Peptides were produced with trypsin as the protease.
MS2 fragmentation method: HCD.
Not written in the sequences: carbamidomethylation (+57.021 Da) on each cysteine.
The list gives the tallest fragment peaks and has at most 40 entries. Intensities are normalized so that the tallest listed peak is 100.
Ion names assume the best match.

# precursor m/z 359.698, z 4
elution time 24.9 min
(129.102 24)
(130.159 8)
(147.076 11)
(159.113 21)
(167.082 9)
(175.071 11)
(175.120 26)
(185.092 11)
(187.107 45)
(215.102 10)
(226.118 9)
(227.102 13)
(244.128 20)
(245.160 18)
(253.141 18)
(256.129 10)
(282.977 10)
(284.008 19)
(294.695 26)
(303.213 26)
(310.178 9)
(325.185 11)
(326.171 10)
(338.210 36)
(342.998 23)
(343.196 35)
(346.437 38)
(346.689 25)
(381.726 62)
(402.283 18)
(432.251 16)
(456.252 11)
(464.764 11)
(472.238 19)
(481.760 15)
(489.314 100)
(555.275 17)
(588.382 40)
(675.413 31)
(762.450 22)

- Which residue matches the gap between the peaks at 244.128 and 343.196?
  Gap 99.068: valine (V), residue mass 99.068.

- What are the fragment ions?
  internal SS-CO at 147.076; internal SV-CO at 159.113; internal SS at 175.071; y1 at 175.120; internal SV at 187.107; internal DV at 215.102; b2-H2O at 226.118; b2-NH3 at 227.102; b2 at 244.128; y4++ at 245.160; y5++ at 294.695; y2 at 303.213; b3-H2O at 325.185; b3-NH3 at 326.171; y6++ at 338.210; b3 at 343.196; y7++ at 381.726; y3 at 402.283; y8++ at 432.251; b4 at 472.238; y4 at 489.314; b5-H2O at 555.275; y5 at 588.382; y6 at 675.413; y7 at 762.450

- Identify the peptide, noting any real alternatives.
  KDVETTSSVSVKR
Confidence: near certain, 99%

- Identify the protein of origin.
  BRCA1-A complex subunit RAP80 (UIMC1, Q96RL1), residues 20 to 32.

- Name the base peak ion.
  m/z 489.314 is y4: the last 4 residues (SVKR), charge 1+.

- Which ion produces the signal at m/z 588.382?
  m/z 588.382 corresponds to y5, i.e. the last 5 residues (VSVKR), charge 1+.